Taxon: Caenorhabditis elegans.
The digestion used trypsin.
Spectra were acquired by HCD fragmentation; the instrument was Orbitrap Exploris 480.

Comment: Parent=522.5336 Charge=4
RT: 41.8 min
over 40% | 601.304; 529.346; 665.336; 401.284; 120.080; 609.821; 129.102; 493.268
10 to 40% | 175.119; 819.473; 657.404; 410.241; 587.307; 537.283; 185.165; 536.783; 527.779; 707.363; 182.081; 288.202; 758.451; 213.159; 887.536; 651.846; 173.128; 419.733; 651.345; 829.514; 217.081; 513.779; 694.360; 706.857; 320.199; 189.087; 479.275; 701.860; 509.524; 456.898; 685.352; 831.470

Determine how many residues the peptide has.
16 amino acid residues.

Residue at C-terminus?
Arginine (R)

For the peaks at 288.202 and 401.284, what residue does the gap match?
The interval measures 113.082 and matches leucine or isoleucine (L/I), residue mass 113.084.

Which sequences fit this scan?
RREPWLFSEQTQQIIR (99%)

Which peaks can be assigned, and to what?
120.08 is Imm-F, 175.12 is y1, 189.09 is SE-CO internal, 217.08 is SE internal, 288.20 is y2, 401.28 is y3, 419.73 is b6^2, 493.27 is b7^2, 527.78 is b8-H2O^2, 529.35 is y4, 536.78 is b8^2, 537.28 is b8^2 iso1, 601.30 is b9^2, 657.40 is y5, 665.34 is b10^2, 706.86 is b11-H2O^2, 707.36 is b5-H2O, 758.45 is y6

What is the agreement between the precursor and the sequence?
Compared with the calculated m/z (522.5341), the error amounts to -0.9 ppm.

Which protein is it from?
Glucosidase II subunit alpha (aagr-3, Q20239), residues 657 to 672.

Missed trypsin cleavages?
2: after R1 and R2.